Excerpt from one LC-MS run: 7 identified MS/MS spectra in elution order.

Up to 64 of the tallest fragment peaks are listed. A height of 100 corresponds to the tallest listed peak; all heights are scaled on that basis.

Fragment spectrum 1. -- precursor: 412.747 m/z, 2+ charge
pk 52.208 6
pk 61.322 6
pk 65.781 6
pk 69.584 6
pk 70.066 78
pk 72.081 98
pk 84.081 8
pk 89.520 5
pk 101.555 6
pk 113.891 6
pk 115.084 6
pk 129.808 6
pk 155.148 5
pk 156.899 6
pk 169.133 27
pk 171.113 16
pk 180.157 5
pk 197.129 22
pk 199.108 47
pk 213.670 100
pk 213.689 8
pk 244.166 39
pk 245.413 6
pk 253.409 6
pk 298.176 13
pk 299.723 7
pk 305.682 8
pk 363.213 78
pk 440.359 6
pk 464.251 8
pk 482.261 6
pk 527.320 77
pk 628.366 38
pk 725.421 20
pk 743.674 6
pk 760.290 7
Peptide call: VPTPSVPK, probability 98%
Elemental formula: C38H65N9O11
Theoretical neutral mass: 823.4804 Da
Explained intensity: 73%
Cleavages seen: 5 of 7
Protein: Carboxypeptidase (CNAG_06640, J9VW70)
Position in protein: 261-268
Residues the ladder does not order: P4-S5, P7-K8
Peak annotations:
- immonium P, 70.07
- immonium V, 72.08
- immonium K-NH3, 84.08
- a2, 169.13
- internal-PT-CO, 171.11
- b2, 197.13
- internal-PT, 199.11
- y2, 244.17
- b3, 298.18
- y6-H2O²⁺, 305.68
- y7²⁺, 363.21
- b5-H2O, 464.25
- b5, 482.26
- y5, 527.32
- y6, 628.37
- y7, 725.42

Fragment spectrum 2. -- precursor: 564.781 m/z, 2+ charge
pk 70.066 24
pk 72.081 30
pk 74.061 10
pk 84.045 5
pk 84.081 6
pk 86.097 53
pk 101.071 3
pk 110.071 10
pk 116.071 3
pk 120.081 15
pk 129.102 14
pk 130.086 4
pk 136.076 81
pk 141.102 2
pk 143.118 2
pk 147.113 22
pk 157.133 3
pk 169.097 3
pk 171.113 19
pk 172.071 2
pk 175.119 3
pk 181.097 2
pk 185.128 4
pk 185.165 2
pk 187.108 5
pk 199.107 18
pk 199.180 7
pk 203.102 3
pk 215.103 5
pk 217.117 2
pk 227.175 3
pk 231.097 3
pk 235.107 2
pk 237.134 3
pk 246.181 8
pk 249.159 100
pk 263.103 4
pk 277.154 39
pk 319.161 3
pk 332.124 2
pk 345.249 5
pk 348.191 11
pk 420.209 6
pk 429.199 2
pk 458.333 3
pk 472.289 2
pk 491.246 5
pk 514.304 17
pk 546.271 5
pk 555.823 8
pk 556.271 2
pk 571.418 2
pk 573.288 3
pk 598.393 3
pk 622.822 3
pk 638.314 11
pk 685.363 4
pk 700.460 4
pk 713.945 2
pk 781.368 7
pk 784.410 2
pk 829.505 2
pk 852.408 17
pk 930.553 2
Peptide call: YLAE(me)FATGDK, probability 90%
Elemental formula: C52H77N11O17
Theoretical neutral mass: 1127.5499 Da
Explained intensity: 64%
Cleavages seen: 7 of 9
Protein: Protein BMH2 (CNAG_05235, J9VS17)
Position in protein: 131-140
Residues the ladder does not order: Y1-L2, G8-D9
Peak annotations:
- immonium T, 74.06
- immonium K-NH3, 84.08
- immonium L/I, 86.10
- immonium F, 120.08
- y1-H2O, 129.10
- y1-NH3, 130.09
- immonium Y, 136.08
- y1, 147.11
- internal-LA-CO, 157.13
- internal-LA, 185.13
- internal-AE(me)-CO, 187.11
- internal-AE(me), 215.10
- a2, 249.16
- b2, 277.15
- y3, 319.16
- b3, 348.19
- y4, 420.21
- b4, 491.25
- p-NH3²⁺, 556.27
- b5, 638.31
- y7, 781.37
- y8, 852.41

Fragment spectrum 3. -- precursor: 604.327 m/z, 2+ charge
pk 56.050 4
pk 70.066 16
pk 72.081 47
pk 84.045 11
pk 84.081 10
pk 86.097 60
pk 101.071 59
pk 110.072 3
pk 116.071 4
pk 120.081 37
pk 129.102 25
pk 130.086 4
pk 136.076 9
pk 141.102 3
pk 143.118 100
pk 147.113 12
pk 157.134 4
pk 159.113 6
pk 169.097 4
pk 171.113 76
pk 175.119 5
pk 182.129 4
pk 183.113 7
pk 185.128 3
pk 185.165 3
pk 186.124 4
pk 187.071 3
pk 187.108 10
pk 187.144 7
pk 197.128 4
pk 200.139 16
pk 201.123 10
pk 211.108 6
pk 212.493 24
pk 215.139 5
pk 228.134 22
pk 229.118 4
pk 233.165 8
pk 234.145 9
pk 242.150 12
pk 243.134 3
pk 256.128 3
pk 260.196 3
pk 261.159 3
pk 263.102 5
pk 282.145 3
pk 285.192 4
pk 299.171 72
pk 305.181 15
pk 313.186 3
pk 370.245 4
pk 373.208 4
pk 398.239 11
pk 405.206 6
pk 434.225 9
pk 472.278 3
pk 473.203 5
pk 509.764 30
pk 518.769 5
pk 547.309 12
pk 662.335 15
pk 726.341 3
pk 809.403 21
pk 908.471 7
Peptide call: AVQVFDLEASK isolated at M+1, probability 90%
Elemental formula: C54H87N13O18
Theoretical neutral mass: 1205.6292 Da
Explained intensity: 80%
Cleavages seen: 9 of 10
Protein: Pre-mRNA-processing factor 19 (CNAG_01733, J9W1J2)
Position in protein: 236-246
Residues the ladder does not order: A1-V2
Peak annotations:
- immonium V, 72.08
- immonium E-H2O, 84.05
- immonium K-NH3, 84.08
- immonium L/I, 86.10
- immonium Q, 101.07
- immonium F, 120.08
- y1-H2O, 129.10
- y1-NH3, 130.09
- a2, 143.12
- y1, 147.11
- b2, 171.11
- internal-VQ-CO, 200.14
- internal-DL-CO, 201.12
- internal-LE-CO, 215.14
- internal-VQ, 228.13
- internal-DL, 229.12
- y2, 234.15
- internal-LE, 243.13
- internal-FD, 263.10
- b3-NH3, 282.15
- b3, 299.17
- y3, 305.18
- a4, 370.25
- b4, 398.24
- y7²⁺, 405.21
- y4, 434.23
- y9-H2O²⁺, 509.76
- y9²⁺, 518.77
- y5, 547.31
- y6, 662.34
- y7, 809.40
- y8, 908.47

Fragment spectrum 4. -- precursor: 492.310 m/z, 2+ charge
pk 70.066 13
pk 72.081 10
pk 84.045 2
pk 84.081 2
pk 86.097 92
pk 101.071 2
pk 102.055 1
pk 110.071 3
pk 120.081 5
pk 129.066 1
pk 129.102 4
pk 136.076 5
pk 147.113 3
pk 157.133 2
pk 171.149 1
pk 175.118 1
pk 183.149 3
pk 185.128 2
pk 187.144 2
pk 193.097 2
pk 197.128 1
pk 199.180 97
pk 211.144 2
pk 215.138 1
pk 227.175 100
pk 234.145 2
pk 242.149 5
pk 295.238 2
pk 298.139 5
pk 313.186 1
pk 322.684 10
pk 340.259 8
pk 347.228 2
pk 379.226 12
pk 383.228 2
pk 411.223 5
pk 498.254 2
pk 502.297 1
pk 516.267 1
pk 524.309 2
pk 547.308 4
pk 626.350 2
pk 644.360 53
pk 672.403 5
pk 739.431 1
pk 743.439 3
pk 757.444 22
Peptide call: LILPGE(me)LSK, probability 90%
Elemental formula: C46H82N10O13
Theoretical neutral mass: 982.6063 Da
Explained intensity: 88%
Cleavages seen: 6 of 8
Protein: Histone H2B (CNAG_06746, J9VKB8)
Position in protein: 114-122
Residues the ladder does not order: G5-E6
Peak annotations:
- immonium P, 70.07
- immonium K-NH3, 84.08
- immonium L/I, 86.10
- y1-H2O, 129.10
- y1, 147.11
- internal-LP-CO, 183.15
- a2, 199.18
- internal-LP, 211.14
- b2, 227.18
- y2, 234.15
- internal-PGE(me), 298.14
- y6²⁺, 322.68
- b3, 340.26
- y3, 347.23
- y7²⁺, 379.23
- internal-LPGE(me), 411.22
- internal-PGE(me)LS, 498.25
- y5, 547.31
- y6-H2O, 626.35
- y6, 644.36
- y7-H2O, 739.43
- y7, 757.44

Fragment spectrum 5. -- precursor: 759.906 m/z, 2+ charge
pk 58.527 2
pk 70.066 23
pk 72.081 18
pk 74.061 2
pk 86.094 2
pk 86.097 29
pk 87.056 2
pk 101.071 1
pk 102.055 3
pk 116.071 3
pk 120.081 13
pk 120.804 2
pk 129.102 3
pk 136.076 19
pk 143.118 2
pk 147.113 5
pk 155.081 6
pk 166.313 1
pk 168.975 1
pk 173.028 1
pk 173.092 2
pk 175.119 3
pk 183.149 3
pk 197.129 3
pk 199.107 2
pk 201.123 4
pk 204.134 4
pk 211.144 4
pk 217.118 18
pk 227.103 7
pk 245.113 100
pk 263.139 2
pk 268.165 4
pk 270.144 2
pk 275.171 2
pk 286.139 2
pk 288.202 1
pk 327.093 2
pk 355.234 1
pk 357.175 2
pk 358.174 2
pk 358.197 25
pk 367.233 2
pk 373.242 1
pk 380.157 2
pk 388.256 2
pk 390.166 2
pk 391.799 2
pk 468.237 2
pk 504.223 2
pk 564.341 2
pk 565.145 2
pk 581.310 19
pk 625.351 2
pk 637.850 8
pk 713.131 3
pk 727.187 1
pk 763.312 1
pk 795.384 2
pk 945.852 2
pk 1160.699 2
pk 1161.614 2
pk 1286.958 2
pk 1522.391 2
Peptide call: TE(me)LPGIVEDYLAGK, probability 85%; else another sequence or form, probability 15%
Elemental formula: C69H111N15O23
Theoretical neutral mass: 1517.7977 Da
Explained intensity: 78%
Cleavages seen: 8 of 13
Protein: S-(hydroxymethyl)glutathione dehydrogenase (CNAG_06168, J9W2Q3)
Position in protein: 329-342
Residues the ladder does not order: T1-E2, P4-I6, E8-Y10
Peak annotations:
- immonium P, 70.07
- immonium V, 72.08
- a1, 74.06
- immonium L/I, 86.10
- immonium E, 102.06
- y1-H2O, 129.10
- immonium Y, 136.08
- y1, 147.11
- internal-PG, 155.08
- internal-LP-CO, 183.15
- y2, 204.13
- internal-LP, 211.14
- a2, 217.12
- b2-H2O, 227.10
- b2, 245.11
- internal-LPG, 268.17
- y3, 275.17
- b3, 358.20
- internal-PGIV, 367.23
- y4, 388.26
- y11²⁺, 581.31
- b6, 625.35
- y12²⁺, 637.85
- y7, 795.38
- y11, 1161.61

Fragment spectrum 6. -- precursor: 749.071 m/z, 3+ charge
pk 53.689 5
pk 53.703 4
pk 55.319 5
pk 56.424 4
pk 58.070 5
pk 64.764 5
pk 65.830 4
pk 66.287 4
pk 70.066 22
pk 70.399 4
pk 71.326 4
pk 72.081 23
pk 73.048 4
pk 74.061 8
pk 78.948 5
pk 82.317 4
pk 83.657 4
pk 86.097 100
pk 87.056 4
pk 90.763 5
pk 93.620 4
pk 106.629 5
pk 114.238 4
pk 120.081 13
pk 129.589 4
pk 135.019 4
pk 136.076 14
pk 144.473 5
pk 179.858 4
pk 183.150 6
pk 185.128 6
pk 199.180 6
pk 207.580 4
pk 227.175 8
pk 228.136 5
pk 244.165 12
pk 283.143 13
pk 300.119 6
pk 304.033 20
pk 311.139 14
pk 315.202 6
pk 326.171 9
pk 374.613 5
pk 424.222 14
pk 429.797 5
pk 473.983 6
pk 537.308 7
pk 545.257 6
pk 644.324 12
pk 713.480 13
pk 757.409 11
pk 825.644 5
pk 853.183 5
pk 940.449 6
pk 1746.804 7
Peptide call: YFILPDSLPLDTLLVDDAPK, probability 90%
Elemental formula: C106H165N21O32
Theoretical neutral mass: 2244.1930 Da
Explained intensity: 61%
Cleavages seen: 9 of 19
Protein: Small nuclear ribonucleoprotein Sm D1 (CNAG_06779, J9VI08)
Position in protein: 71-90
Residues the ladder does not order: Y1-F2, P5-L13
Peak annotations:
- immonium P, 70.07
- immonium V, 72.08
- y1²⁺, 74.06
- immonium L/I, 86.10
- immonium F, 120.08
- immonium Y, 136.08
- internal-IL-CO, 199.18
- internal-IL, 227.18
- y2, 244.17
- a2, 283.14
- internal-PDS, 300.12
- b2, 311.14
- y3, 315.20
- internal-LPD, 326.17
- b3, 424.22
- b4, 537.31
- y5, 545.26
- y6, 644.32
- y7, 757.41

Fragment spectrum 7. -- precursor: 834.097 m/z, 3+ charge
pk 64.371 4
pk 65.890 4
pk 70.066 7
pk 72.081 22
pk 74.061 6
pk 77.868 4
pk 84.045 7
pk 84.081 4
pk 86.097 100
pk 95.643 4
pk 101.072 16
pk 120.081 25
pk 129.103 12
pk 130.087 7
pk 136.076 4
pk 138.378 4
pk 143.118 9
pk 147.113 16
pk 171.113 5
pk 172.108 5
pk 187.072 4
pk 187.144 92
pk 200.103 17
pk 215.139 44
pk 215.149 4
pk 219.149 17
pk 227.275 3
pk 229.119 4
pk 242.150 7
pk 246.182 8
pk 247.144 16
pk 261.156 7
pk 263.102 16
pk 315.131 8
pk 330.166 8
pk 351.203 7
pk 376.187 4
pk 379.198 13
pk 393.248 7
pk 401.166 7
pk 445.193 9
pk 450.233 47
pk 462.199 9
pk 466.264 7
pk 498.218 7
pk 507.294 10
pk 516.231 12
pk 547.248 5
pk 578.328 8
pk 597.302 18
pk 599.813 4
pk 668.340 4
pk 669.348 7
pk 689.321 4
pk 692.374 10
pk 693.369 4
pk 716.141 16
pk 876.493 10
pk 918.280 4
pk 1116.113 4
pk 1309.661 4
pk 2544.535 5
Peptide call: FVGTTESSIFDAQAGIALNANFVK, probability 90%
Elemental formula: C113H174N28O36
Theoretical neutral mass: 2499.2646 Da
Explained intensity: 43%
Cleavages seen: 8 of 23
Protein: Glyceraldehyde-3-phosphate dehydrogenase (CNAG_06699, J9VRH1)
Position in protein: 286-309
Residues the ladder does not order: F1-V2, G3-I16, A17-L18
Peak annotations:
- immonium V, 72.08
- y1²⁺, 74.06
- immonium E-H2O, 84.05
- immonium K-NH3, 84.08
- immonium L/I, 86.10
- immonium Q, 101.07
- immonium F, 120.08
- y1-H2O, 129.10
- y1-NH3, 130.09
- y1, 147.11
- a2, 219.15
- internal-AGI, 242.15
- y2, 246.18
- b2, 247.14
- internal-DAQ, 315.13
- internal-IFD, 376.19
- y3, 393.25
- internal-FDAQ, 462.20
- y4, 507.29
- y5, 578.33
- y6, 692.37
- y8, 876.49

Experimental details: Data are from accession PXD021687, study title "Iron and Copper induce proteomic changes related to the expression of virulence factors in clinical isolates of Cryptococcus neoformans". The sample originates from Cryptococcus neoformans VNI. Cells were broken by bead beating in lysis buffer and the cytoplasmic extract was cleaned on a concentrator gel. Proteins were reduced, alkylated and digested in-gel with trypsin. Label-free nanoLC-MS/MS was run on an EASY-nLC1000 with a Q Exactive HF. The sample: strain: clinical isolate 2807 (VNI); material: cytoplasmic protein extract of yeast cells; medium: minimal medium. For digestion, trypsin was used. Measured on Q Exactive HF.